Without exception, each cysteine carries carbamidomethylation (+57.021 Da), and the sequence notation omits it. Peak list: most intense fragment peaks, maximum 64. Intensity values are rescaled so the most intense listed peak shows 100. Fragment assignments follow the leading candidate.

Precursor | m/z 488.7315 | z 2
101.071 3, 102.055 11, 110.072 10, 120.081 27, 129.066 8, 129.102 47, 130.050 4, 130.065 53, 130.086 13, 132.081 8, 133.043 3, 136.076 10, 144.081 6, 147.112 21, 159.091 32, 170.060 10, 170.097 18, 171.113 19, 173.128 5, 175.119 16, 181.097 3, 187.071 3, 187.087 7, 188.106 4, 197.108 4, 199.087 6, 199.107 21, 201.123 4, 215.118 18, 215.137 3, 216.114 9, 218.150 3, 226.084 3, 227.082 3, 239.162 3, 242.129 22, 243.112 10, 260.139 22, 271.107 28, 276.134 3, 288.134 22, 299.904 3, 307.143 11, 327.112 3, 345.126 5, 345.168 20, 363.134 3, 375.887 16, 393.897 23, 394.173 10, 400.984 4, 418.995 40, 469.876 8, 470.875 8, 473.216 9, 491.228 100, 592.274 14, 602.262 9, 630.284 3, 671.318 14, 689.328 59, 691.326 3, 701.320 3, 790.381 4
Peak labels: y1 +K at 147.112, y2 +C at 307.143, y3 +S at 394.173, y4 +P at 491.228, y5 +T at 592.274, y6 +P at 689.328, y6++ at 345.168, y7 +T at 790.381, b2 +WT at 288.134, y1-H2O at 129.102, y1-NH3 at 130.086, y4-H2O at 473.216, y6-H2O at 671.318, a2 at 260.139, C(cam) immonium at 133.043, W immonium at 159.091
Sequence: WTPTPSCK - 0.99
Formula: C43H65N11O13S | Monoisotopic mass: 975.4484 Da | Error: +0.0 ppm | Backbone bonds with an ion: 7 of 7 | Organism: Felis catus | Specificity: one end was not made by the enzyme | Order not fixed by the main ion series: none

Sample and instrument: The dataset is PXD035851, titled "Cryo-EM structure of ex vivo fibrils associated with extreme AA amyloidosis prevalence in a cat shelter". In terms of species, the sample is from Felis catus. The digestion used trypsin. Fragmentation by HCD; spectra measured on Q Exactive.